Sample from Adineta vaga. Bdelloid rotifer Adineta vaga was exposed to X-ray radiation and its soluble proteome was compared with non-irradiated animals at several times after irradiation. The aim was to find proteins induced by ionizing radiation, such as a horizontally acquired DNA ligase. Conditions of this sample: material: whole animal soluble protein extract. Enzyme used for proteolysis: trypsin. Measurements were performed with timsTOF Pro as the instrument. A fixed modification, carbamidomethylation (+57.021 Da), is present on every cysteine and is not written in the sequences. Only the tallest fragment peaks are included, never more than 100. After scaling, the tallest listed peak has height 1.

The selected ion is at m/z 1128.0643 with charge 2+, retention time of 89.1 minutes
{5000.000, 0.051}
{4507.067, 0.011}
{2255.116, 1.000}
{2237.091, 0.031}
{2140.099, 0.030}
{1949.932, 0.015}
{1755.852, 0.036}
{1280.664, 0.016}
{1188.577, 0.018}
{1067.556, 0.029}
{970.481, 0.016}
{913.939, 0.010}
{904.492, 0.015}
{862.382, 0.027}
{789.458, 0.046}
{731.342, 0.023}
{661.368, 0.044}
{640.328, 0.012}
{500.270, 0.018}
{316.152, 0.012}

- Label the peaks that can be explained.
  b3	316.152
b5	500.270
y5	661.368
b7	731.342
y6	789.458
b8	862.382
y7	904.492
y8	1067.556
b11	1188.577
y10	1280.664
y14	1755.852
y18	2140.099
precursor	2255.116

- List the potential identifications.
  DSLLACAMLNVYDKPFLER
ID confidence: 99%

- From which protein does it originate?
  RAP domain-containing protein (JYZ213_LOCUS1214, A0A818S6M2, Adineta steineri), residues 437 to 455 (shared; other genes: 5).

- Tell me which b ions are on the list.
  b3, b5, b7, b8 and b11.